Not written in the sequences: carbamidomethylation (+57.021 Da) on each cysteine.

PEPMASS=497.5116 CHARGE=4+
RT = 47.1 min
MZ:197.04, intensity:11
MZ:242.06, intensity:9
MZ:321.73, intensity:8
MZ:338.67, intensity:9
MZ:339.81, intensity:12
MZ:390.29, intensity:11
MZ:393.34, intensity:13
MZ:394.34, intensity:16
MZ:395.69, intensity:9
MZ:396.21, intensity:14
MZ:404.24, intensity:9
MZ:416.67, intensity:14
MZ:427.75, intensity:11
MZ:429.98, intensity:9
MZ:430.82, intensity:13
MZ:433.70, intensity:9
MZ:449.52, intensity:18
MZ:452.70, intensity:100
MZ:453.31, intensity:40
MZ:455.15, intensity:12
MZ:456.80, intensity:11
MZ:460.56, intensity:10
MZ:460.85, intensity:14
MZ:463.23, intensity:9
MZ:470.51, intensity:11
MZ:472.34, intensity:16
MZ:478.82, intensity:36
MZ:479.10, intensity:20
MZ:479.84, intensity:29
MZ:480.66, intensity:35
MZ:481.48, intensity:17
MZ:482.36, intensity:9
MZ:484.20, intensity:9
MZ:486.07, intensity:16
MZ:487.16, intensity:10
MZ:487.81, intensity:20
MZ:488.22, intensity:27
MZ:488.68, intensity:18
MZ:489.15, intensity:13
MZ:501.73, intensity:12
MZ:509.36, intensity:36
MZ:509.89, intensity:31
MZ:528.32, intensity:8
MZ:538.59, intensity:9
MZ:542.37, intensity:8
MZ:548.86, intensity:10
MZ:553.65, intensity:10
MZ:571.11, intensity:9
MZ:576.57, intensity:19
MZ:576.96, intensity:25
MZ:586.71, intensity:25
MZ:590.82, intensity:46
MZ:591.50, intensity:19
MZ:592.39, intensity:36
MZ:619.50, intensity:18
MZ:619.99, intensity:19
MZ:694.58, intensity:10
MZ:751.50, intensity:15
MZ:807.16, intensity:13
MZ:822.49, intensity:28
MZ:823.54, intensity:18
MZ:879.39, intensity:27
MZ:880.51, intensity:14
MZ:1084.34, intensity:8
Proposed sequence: IKN(deam)GEYTYIINTTSGRR (very likely)
Mods: deamidation on N3; Formula: C86H139N25O29; Monoisotopic mass: 1986.0171 Da; Bond coverage: 4 of 16; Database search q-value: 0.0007; Protein match: Carbamoyl phosphate synthase large chain (carB, P63737); Protein positions: 1005-1021; Measured neutral mass: 1986.017 Da; Order taken from the database: I1-K2, N3-T7, I10-R17
Labelled peaks:
452.70,y8²⁺
590.82,y10²⁺
509.36,y9²⁺
486.07,b8²⁺
396.21,b4-H2O or y7²⁺
242.06,b2
404.24,b7²⁺
542.37,b9²⁺

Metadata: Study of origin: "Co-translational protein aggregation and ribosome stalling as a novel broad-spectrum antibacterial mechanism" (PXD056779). Organism(s): Escherichia coli. The sample: material: cells. Protease for the digest: trypsin. The instrument was LTQ Orbitrap Elite. Expect fragment mass errors of up to 0.5 m/z.